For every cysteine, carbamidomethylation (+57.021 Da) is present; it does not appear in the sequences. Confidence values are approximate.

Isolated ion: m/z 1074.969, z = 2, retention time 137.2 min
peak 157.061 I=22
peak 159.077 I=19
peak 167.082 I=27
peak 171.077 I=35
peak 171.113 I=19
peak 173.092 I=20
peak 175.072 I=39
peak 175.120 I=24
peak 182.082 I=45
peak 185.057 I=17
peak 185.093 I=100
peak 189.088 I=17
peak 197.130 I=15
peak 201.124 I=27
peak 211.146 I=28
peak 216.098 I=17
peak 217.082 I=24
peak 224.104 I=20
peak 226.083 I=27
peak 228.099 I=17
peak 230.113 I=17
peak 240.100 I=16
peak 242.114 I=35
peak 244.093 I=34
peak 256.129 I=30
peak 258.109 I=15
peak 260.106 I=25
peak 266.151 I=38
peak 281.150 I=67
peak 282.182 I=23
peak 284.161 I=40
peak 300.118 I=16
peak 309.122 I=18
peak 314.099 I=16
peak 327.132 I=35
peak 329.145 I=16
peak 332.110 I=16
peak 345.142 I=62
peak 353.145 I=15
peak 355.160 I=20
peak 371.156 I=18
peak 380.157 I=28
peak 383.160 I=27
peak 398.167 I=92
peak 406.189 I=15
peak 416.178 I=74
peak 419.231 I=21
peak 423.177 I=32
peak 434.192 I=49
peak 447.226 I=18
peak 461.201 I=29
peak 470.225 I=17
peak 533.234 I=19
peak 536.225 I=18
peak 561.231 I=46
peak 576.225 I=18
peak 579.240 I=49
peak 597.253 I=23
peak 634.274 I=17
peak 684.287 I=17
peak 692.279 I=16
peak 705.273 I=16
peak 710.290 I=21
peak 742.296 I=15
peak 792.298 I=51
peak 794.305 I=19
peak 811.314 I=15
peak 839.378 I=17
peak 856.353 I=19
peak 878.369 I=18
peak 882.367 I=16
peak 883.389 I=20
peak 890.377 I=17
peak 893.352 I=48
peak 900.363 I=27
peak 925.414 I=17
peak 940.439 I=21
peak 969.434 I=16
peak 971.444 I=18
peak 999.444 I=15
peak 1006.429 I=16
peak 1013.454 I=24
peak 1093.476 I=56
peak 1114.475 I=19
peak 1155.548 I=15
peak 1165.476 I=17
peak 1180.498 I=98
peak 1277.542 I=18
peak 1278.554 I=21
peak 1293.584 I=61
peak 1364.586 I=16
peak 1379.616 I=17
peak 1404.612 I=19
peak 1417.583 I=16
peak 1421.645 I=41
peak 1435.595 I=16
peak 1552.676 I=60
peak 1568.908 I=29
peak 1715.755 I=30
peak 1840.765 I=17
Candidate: SSSTAYMQLSSLTSEDSAVY with a sodium ion in place of a proton (+21.982 Da); the site is not settled
Match confidence: very likely, 90%
Precursor neutral mass: 2147.923 Da
Fragment matches:
1180.498 y11
416.178 b5-H2O
281.150 y2
345.142 b4-H2O
1293.584 y12
1552.676 y14
1093.476 y10
792.298 y7
434.192 b5
579.240 b6-H2O
893.352 y8
182.082 y1
1421.645 y13
175.072 b2
244.093 b3-H2O
1715.755 y15
597.253 b6
157.061 b2-H2O
710.290 b7-H2O
856.353 b8
1404.612 y13-NH3
576.225 y5
705.273 y6
1006.429 y9
969.434 b9

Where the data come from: The digestion used trypsin. The instrument in this experiment was Q Exactive HF; ions were fragmented by HCD.